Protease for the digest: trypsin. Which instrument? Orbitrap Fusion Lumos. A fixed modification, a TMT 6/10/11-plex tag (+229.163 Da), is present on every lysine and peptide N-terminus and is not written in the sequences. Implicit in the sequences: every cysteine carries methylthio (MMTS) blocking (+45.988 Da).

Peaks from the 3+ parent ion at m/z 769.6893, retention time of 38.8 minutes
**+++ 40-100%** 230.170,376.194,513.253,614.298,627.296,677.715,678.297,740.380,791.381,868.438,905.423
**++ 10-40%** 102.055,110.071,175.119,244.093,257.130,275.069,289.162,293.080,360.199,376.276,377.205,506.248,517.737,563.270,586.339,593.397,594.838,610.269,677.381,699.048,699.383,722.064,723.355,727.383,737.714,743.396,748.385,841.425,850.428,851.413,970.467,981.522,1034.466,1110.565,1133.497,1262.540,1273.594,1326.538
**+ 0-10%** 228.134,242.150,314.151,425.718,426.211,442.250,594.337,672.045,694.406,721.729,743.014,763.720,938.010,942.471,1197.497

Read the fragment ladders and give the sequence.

The precursor's neutral mass is 2306.046 Da, given m/z 769.6893 and charge 3+.

y ladder, read from the C-terminal end, beginning with water plus a proton (19.018):
y1 175.119: +156.101 = R
y2 289.162: +114.043 = N
y3 376.194: +87.032 = S
y4 513.253: +137.059 = H
y5 627.296: +114.043 = N
y6 740.380: +113.084 = L/I
y7 868.438: +128.058 = Q
y8 981.522: +113.084 = L/I
y9 1110.565: +129.043 = E
y10 1273.594: +163.029 = M(+31.99)
From: last y ion; to: whole peptide (MH+); difference: 1033.46 = a gap, not read here

b ladder (N-terminus first), start = proton (1.007):
b1 377.205: +376.198 = M(+15.99) with the terminal +229.16
b2 506.248: +129.043 = E
b3 563.270: +57.022 = G
b4 678.297: +115.027 = D
b5 791.381: +113.084 = L/I
b6 905.423: +114.042 = N
b7 1034.466: +129.043 = E
b8 1197.497: +163.031 = M(+31.99)
b9 1326.538: +129.041 = E

M[Oxidation]EGDLNEM[Dioxidation]EIQLNHSNR, calculated mass 2306.047 Da, is the peptide that was matched. The masses do not tell L from I, so that choice is not read from the ladders.

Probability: 90%
Marked peaks: y1+ = 175.119 | y2+ = 289.162 | y3+ = 376.194 | y4+ = 513.253 | y4++ = 257.130 | y5+ = 627.296 | y5++ = 314.151 | y6+ = 740.380 | y7+ = 868.438 | y8+ = 981.522 | y9+ = 1110.565 | y10+ = 1273.594 | b1+ = 377.205 | b2+ = 506.248 | b3+ = 563.270 | b4+ = 678.297 | b5+ = 791.381 | b6+ = 905.423 | b7+ = 1034.466 | b8+ = 1197.497 | b9+ = 1326.538 | y5-NH3+ = 610.269 | y6-NH3+ = 723.355 | y7-H2O+ = 850.428 | y7-NH3+ = 851.413 | y7-H2O++ = 425.718 | y7-NH3++ = 426.211 | b2-CH4SO+ = 442.250 | b4-CH4SO+ = 614.298 | b5-CH4SO+ = 727.383 | b6-CH4SO+ = 841.425 | b7-CH4SO+ = 970.467 | b8-CH4SO+ = 1133.497 | b9-CH4SO+ = 1262.540 | internal LN = 228.134 | internal IQ = 242.150 | internal NE = 244.093 | internal EM[Dioxidation]-H2O = 275.069 | internal EM[Dioxidation] = 293.080 | immonium E = 102.055 | immonium H = 110.071 | tag ion = 230.170